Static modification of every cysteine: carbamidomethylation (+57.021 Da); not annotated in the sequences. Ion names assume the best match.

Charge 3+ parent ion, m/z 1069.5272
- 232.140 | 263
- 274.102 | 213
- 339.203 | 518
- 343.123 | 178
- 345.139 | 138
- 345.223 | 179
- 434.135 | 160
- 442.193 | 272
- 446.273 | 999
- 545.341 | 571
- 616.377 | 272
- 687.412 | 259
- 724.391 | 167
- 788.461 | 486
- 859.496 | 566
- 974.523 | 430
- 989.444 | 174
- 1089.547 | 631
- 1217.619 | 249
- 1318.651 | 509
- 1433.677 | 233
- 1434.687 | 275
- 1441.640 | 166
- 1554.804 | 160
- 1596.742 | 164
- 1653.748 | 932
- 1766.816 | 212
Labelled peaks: 232.140 [y2 +GR], 345.223 [y3 +L], 446.273 [y4 +T], 545.341 [y5 +V], 616.377 [y6 +A], 687.412 [y7 +A], 788.461 [y8 +T], 859.496 [y9 +A], 974.523 [y10 +D], 1089.547 [y11 +D], 1217.619 [y12 +Q], 1318.651 [y13 +T], 1433.677 [y14 +D], 1596.742 [y15 +Y], 1653.748 [y16 +G], 274.102 [b3 +SDA], 434.135 [b4 +C], 989.444 [b10], 339.203 [PIQ internal], 345.139 [DTQ internal], 1434.687 [y14 M+1]
Top candidate: SDACVAAGKEPIQLLGYDTQDDATAAVTLGR
ID confidence: secure, 99%
PTMs: only the fixed ones
Elemental formula: C135H220N38O50S
Calculated mass: 3205.5561 Da
Intensity explained: 88%
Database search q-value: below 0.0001
Precursor neutral mass: 3205.560 Da
Order not shown by the fragments: S1-A3, V5-E10, P11-L15, G30-R31

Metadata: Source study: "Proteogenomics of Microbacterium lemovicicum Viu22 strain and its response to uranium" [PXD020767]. The material is from Microbacterium sp. LEw-1055. Recorded for this sample: strain: Viu22. Digestion: trypsin. The peptides were measured on Q Exactive HF.